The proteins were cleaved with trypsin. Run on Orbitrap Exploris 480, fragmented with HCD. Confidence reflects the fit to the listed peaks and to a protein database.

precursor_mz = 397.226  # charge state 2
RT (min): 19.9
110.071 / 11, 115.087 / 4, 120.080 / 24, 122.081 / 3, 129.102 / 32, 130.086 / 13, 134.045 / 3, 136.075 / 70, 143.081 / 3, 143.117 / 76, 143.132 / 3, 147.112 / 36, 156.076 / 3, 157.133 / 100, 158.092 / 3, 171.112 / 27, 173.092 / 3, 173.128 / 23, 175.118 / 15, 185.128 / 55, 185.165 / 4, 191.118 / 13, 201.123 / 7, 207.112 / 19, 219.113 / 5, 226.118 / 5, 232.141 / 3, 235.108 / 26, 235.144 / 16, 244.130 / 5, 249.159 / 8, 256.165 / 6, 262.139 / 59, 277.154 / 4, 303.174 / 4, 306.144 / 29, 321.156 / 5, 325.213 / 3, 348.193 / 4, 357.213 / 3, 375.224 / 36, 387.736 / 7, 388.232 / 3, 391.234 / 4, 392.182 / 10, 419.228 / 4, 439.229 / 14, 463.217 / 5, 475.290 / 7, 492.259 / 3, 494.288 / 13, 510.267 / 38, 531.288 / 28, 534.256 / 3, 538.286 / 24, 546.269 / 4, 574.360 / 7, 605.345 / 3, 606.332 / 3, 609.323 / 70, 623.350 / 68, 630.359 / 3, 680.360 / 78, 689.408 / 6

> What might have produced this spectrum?
LAAYIDK
Chance of being right: 98%

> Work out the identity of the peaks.
internal AA-CO = 115.087; y1-H2O = 129.102; y1-NH3 = 130.086; immonium Y = 136.075; internal AA = 143.081; y1 = 147.112; a2 = 157.133; b2 = 185.128; internal AY-CO = 207.112; internal AY = 235.108; y2-H2O = 244.130; internal YI-CO = 249.159; b3 = 256.165; y2 = 262.139; internal YI = 277.154; internal AAY = 306.144; internal AYI = 348.193; y3-H2O = 357.213; y3 = 375.224; a4 = 391.234; internal YID = 392.182; b4 = 419.228; internal AYID = 463.217; y4 = 538.286; y5 = 609.323; y6 = 680.360

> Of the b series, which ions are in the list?
b2, b3 and b4.